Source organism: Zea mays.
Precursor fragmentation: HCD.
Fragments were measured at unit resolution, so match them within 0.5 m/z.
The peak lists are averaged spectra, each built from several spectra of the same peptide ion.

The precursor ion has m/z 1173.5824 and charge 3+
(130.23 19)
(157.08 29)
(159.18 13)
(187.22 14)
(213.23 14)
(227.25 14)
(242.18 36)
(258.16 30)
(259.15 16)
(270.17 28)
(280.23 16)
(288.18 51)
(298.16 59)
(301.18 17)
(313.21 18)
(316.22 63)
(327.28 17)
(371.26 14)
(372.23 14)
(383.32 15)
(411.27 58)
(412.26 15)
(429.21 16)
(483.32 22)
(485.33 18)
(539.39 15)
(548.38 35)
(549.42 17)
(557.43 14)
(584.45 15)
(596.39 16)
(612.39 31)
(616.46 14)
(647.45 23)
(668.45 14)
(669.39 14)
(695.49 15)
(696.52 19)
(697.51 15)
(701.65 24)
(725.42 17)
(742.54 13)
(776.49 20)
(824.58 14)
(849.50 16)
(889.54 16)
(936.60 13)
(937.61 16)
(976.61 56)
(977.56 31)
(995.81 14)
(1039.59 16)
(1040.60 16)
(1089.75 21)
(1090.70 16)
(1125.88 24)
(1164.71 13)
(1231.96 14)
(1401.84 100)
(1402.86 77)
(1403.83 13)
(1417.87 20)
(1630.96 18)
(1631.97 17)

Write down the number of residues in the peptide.
Number of residues: 31.

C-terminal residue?
K, that is, lysine.

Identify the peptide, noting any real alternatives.
EWLQESGNLLVLFEETGGDPSQISLEVHYTK
Certainty: 99%

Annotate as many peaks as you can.
- 130.23: y1-NH3
- 159.18: immonium W
- 288.18: a2
- 298.16: b2-H2O
- 316.22: b2
- 411.27: y3
- 412.26: y3 iso1
- 429.21: b3
- 539.39: b4-H2O
- 548.38: y4
- 549.42: y4 iso1
- 557.43: b4
- 647.45: y5
- 668.45: b5-H2O
- 669.39: b5-NH3
- 701.65: y12^2+
- 776.49: y6
- 889.54: y7
- 976.61: y8
- 977.56: y8 iso1
- 995.81: y18^2+
- 1039.59: b9-H2O
- 1040.60: b9-NH3
- 1089.75: y9
- 1090.70: y9 iso1
- 1125.88: y20^2+
- 1231.96: y22^2+
- 1401.84: y12
- 1402.86: y12 iso1
- 1630.96: y15 or a14

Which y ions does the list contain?
y3, y4, y5, y6, y7, y8, y9, y12, y18, y20 and y22.